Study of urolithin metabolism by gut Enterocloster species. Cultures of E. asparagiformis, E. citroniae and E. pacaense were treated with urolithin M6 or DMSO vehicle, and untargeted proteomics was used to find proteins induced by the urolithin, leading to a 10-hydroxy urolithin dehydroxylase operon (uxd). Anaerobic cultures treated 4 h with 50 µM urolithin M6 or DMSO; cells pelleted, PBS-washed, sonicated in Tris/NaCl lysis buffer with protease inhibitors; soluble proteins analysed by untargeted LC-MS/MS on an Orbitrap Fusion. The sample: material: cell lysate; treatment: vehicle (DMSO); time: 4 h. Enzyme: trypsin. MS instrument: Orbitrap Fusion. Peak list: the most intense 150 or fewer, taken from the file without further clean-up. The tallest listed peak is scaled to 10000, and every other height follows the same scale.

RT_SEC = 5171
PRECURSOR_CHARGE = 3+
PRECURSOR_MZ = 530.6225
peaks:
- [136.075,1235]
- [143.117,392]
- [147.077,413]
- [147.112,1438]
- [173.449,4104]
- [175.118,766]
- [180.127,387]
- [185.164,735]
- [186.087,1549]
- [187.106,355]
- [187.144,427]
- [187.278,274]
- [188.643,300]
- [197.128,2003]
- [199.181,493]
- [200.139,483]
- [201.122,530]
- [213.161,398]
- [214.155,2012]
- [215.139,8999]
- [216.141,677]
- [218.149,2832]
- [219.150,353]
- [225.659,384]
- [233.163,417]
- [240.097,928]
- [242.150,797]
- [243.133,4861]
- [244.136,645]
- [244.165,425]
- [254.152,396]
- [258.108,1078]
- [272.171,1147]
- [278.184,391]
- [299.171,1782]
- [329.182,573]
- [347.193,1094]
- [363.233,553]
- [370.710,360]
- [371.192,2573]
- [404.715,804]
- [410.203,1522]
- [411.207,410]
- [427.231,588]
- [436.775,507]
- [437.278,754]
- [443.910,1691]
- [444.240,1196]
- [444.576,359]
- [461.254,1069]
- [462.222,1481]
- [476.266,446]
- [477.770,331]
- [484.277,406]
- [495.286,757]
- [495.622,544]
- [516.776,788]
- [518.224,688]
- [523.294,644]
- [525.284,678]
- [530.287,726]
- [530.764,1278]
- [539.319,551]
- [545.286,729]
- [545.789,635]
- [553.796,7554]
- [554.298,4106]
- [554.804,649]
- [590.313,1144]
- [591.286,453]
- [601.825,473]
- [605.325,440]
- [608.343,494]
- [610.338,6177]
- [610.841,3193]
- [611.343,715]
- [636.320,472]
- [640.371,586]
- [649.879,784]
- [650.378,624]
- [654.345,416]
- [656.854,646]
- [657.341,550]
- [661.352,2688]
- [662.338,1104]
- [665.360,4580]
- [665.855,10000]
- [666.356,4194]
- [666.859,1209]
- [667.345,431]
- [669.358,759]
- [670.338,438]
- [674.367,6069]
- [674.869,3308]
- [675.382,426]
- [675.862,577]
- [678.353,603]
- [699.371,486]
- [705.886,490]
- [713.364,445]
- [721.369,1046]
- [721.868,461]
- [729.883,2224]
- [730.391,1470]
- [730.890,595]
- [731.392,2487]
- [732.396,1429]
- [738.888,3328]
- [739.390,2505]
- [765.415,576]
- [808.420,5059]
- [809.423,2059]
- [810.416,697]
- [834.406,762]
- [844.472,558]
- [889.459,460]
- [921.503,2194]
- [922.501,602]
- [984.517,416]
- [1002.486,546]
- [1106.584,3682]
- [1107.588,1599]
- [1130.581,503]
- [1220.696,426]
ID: LEQIGQIFAKDEAK
ID confidence: 0.99
Alternative assignments: n/a
Chemical formula: C71H116N18O23
Share of listed intensity explained: 72%
Cleavages seen: 13 of 13
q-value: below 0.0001
Observed mass: 1588.846 Da
Order taken from the database: none
Fragment assignments:
| m/z | ion |
|---|---|
| 147.112 | y1 |
| 186.087 | internal GQ |
| 200.139 | y2-H2O |
| 201.122 | y2-NH3 |
| 214.155 | internal QI-CO |
| 215.139 | a2 |
| 216.141 | a2 M+1 |
| 218.149 | y2 |
| 219.150 | y2 M+1 |
| 240.097 | internal EQ-H2O |
| 242.150 | internal QI |
| 243.133 | b2 |
| 244.136 | b2 M+1 |
| 258.108 | internal EQ |
| 299.171 | internal QIG |
| 329.182 | y3-H2O |
| 347.193 | y3 |
| 371.192 | b3 |
| 404.715 | y7++ |
| 427.231 | internal QIGQ |
| 461.254 | y8++ |
| 462.222 | y4 |
| 484.277 | b4 |
| 516.776 | y9-NH3++ |
| 525.284 | y9++ |
| 545.286 | y10-NH3++ |
| 545.789 | y10-NH3++ M+1 |
| 553.796 | y10++ |
| 554.298 | y10++ M+1 |
| 554.804 | y10++ M+2 |
| 590.313 | y5 |
| 601.825 | y11-NH3++ |
| 610.338 | y11++ |
| 610.841 | y11++ M+1 |
| 611.343 | y11++ M+2 |
| 661.352 | y6 |
| 665.360 | y12-H2O++ |
| 665.855 | y12-NH3++ |
| 666.356 | y12-NH3++ M+1 |
| 666.859 | y12-NH3++ M+2 |
| 669.358 | b6 |
| 674.367 | y12++ |
| 674.869 | y12++ M+1 |
| 729.883 | y13-H2O++ |
| 730.391 | y13-H2O++ M+1 |
| 730.890 | y13-H2O++ M+2 |
| 738.888 | y13++ |
| 739.390 | y13++ M+1 |
| 765.415 | b7-NH3 |
| 808.420 | y7 |
| 809.423 | y7 M+1 |
| 921.503 | y8 |
| 922.501 | y8 M+1 |
| 1106.584 | y10 |
| 1107.588 | y10 M+1 |